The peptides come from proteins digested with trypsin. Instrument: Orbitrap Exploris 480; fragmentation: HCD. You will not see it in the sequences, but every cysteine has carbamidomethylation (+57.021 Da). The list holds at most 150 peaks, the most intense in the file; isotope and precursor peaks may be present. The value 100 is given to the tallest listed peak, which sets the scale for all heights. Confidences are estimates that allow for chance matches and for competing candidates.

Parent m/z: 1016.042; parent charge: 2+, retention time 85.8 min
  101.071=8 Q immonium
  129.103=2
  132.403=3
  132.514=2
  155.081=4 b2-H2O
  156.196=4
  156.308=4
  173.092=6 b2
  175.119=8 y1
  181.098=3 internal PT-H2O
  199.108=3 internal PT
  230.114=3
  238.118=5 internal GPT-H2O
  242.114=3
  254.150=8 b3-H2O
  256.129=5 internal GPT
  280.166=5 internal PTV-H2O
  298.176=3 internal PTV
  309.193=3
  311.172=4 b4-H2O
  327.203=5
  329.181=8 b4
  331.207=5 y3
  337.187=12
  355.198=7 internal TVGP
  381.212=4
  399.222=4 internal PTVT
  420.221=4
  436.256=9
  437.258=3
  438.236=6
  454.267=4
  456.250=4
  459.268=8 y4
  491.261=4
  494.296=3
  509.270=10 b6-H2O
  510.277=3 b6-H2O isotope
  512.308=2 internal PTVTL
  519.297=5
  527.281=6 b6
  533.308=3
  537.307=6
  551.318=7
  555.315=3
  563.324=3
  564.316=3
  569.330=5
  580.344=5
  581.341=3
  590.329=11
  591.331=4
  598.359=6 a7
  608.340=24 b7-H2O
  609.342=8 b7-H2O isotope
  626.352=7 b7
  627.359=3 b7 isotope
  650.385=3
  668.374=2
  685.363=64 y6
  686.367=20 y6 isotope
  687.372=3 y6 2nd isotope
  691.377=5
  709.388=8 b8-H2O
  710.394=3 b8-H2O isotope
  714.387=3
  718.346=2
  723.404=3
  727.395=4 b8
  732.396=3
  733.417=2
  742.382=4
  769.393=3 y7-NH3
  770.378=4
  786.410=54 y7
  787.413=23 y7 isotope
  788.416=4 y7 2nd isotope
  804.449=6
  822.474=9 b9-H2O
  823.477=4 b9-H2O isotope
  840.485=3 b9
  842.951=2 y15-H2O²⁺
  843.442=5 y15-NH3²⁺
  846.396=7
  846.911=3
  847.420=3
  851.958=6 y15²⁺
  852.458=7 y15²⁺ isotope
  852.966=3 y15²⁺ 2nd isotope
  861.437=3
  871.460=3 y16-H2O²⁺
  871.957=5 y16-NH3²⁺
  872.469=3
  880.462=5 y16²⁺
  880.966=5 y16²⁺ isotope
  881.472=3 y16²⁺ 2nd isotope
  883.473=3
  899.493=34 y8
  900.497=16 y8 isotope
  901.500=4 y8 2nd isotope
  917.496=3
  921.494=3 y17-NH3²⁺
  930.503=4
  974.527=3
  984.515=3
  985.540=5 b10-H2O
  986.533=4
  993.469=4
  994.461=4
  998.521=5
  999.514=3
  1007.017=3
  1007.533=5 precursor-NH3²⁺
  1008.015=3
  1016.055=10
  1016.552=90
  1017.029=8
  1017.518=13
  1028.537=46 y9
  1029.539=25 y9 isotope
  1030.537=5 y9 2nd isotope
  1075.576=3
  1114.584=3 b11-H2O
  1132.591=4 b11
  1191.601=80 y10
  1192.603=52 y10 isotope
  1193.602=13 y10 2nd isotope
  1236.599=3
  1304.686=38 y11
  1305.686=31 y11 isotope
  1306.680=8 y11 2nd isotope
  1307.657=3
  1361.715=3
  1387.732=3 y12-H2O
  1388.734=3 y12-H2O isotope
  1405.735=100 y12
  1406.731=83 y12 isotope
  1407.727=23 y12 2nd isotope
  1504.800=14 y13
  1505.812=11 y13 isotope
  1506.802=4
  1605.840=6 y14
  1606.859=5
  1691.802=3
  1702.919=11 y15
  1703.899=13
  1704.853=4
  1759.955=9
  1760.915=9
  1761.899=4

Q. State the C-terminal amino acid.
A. R, that is, arginine.

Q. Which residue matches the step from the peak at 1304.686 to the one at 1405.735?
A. The spacing of 101.049 matches threonine (T), whose residue mass is 101.048.

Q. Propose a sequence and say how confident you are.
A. ATVGPTVTLYEITPEQGVR (almost certain, 99%)